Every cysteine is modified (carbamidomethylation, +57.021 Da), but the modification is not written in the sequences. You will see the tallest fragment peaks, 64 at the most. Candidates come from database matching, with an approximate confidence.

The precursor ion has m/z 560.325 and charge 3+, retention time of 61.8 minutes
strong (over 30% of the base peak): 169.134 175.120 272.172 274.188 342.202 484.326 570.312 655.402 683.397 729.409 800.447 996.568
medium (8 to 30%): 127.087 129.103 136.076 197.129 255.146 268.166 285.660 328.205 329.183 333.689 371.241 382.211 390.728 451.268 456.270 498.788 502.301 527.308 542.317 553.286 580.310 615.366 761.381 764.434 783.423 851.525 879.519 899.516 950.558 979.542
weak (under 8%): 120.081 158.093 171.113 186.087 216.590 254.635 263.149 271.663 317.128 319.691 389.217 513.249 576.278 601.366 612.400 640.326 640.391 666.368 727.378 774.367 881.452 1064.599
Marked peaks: 175.120 [y1 +R], 272.172 [y2 +P], 371.241 [y3 +V], 484.326 [y4 +I], 615.366 [y5 +M], 729.409 [y6 +N], 800.447 [y7 +A], 899.516 [y8 +V], 996.568 [y9 +P], 498.788 [y9²⁺], 456.270 [b3 +RK[+43.0058]Q], 570.312 [b4 +N], 285.660 [b4²⁺], 683.397 [b5 +L], 342.202 [b5²⁺], 390.728 [b6²⁺ +P], 879.519 [b7 +V], 950.558 [b8 +A], 1064.599 [b9 +N], 158.093 [y1-NH3], 255.146 [y2-NH3], 783.423 [y7-NH3], 979.542 [y9-NH3], 553.286 [b4-NH3], 666.368 [b5-NH3], 333.689 [b5-NH3²⁺], 382.211 [b6-NH3²⁺], 542.317 [a4], 655.402 [a5], 851.525 [a7], 169.134 [internal PV-CO], 171.113 [internal VA], 186.087 [internal AN], 197.129 [internal PV], 268.166 [internal PVA], 317.128 [internal ANM], 513.249 [internal PVANM]
Peptide call: RK[+43.0058]QNLPVANMIVPR
Conf.: probable, 85%
Alternatives: [+43.0058]-RKQNLPVANMIVPR [unlikely, 5%]
Modifications: carbamylation on K2; Cleavages seen: 11 of 13; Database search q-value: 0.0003; Protein match: 2,3-bisphosphoglycerate-independent phosphoglycerate mutase (apgM, Q6LXB3); Position in protein: 208-221; Protein's organism: Methanococcus maripaludis; Precursor neutral mass: 1677.953 Da

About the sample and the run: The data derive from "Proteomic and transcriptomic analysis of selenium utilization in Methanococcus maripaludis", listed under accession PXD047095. Taxon: Methanococcus maripaludis. The sample: strain: JJ (DSM 2067); genome: CP026606; material: cells; medium: McSe medium. Protease used: trypsin. Which instrument and fragmentation? Q Exactive and HCD.